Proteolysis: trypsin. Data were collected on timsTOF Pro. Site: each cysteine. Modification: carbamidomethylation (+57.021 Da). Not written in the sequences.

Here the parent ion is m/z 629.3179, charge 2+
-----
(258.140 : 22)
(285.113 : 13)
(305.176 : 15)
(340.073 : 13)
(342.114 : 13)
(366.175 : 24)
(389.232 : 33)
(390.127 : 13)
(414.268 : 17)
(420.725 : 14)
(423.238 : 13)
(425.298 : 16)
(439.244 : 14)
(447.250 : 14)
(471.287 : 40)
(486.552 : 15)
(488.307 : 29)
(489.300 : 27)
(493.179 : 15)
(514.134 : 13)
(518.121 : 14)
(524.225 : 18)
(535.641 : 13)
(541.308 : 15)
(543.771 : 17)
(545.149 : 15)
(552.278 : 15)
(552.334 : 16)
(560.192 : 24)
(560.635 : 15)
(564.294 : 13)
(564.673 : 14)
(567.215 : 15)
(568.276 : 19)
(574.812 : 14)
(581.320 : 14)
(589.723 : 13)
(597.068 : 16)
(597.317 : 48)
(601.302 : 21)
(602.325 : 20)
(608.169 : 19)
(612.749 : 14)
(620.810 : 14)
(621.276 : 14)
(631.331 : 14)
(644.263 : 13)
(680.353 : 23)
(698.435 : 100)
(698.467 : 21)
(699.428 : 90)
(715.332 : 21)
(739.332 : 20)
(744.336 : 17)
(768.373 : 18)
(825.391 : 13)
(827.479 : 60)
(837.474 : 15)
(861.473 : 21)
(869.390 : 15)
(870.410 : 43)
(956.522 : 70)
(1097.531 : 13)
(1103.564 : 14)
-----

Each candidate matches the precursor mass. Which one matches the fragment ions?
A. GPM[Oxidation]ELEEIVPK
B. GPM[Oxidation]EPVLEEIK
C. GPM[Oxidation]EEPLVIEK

C; GPM[Oxidation]EEPLVIEK. Matched b and y fragment ions: 4 for A, 5 for B and 8 for C.

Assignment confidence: 0.99
Peak identities:
m/z 258.140: y2-H2O
m/z 389.232: y3
m/z 471.287: y4-NH3
m/z 488.307: y4
m/z 543.771: y9-NH3 2+
m/z 552.278: y9 2+
m/z 552.334: PLVIE internal
m/z 560.192: b5
m/z 597.317: parent-CH4SO 2+
m/z 620.810: parent-NH3 2+
m/z 698.435: y6
m/z 827.479: y7
m/z 869.390: b8
m/z 956.522: y8
m/z 1103.564: y9